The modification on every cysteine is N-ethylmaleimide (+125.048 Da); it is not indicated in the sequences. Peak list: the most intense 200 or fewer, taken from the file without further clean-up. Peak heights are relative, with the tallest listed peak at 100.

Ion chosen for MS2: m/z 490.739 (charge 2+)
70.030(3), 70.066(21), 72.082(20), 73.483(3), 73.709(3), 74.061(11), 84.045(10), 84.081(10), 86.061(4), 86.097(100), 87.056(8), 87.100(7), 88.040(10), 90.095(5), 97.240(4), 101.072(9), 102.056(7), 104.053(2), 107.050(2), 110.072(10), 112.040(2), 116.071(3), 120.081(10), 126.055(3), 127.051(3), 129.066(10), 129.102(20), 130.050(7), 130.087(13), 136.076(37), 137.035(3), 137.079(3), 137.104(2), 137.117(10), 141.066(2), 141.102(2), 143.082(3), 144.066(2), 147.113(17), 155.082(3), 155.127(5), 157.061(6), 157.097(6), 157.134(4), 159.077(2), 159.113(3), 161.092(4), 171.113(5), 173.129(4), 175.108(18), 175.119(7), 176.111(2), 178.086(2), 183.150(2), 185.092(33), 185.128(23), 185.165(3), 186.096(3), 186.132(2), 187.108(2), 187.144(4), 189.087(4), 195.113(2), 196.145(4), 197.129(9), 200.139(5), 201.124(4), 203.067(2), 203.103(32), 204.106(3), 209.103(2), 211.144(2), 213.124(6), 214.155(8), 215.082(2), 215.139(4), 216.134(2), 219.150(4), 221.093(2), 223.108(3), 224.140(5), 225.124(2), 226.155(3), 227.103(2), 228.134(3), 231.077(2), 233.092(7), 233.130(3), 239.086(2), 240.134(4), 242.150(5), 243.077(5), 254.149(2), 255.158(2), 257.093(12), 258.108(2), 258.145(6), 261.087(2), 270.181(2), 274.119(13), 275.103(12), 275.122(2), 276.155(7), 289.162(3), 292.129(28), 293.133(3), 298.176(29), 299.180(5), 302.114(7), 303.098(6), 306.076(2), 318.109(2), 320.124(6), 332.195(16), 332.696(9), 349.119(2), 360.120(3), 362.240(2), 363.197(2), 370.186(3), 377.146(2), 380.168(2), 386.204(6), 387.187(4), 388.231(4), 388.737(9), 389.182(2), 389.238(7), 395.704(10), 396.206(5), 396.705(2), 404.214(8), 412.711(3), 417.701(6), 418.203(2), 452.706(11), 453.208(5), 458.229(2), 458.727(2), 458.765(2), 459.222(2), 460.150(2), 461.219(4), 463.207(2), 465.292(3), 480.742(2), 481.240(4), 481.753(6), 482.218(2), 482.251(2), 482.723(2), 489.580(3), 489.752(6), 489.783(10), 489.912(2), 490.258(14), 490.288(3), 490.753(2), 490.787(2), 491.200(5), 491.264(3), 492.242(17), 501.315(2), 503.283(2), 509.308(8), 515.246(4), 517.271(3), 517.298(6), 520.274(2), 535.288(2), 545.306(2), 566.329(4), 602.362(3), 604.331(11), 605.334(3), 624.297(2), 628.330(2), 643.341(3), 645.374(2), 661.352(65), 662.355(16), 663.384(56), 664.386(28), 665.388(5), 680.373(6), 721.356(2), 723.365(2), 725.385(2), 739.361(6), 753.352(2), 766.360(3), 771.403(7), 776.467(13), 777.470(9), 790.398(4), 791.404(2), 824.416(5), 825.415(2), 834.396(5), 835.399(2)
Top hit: [Acetyl]-NYGSIQEK (confidence 0.80)
Assigned peaks:
ion	m/z
y1 +K	147.113
y2 +E	276.155
y3 +Q	404.214
y4 +I	517.298
y5 +S	604.331
y6 +G	661.352
y7 +Y	824.416
y7^2	412.711
b1 +[Acetyl]-N	157.061
b2 +Y	320.124
b3 +G	377.146
y1-H2O	129.102
y1-NH3	130.087
y2-H2O	258.145
y3-H2O	386.204
y3-NH3	387.187
y6-H2O	643.341
b2-H2O	302.114
b2-NH3	303.098
b3-NH3	360.120
a1	129.066
a2	292.129
E-H2O immonium	84.045
K-NH3 immonium	84.081
L/I immonium	86.097
N immonium	87.056
Q immonium	101.072
E immonium	102.056
Y immonium	136.076
L/I immonium M+1	87.100
Y immonium M+1	137.079
a2 M+1	293.133
y5 M+1	605.334
y6 M+1	662.355
y7 M+1	825.415

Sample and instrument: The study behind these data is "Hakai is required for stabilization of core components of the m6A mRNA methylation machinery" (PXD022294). Material from Drosophila melanogaster was analysed. Conditions of this sample: strain: S2R+; material: cells; silac mix: Hakai knockdown (heavy) vs lacZ control knockdown (light), forward. Protease used: trypsin. The instrument in this experiment was Q Exactive Plus; ions were fragmented by HCD.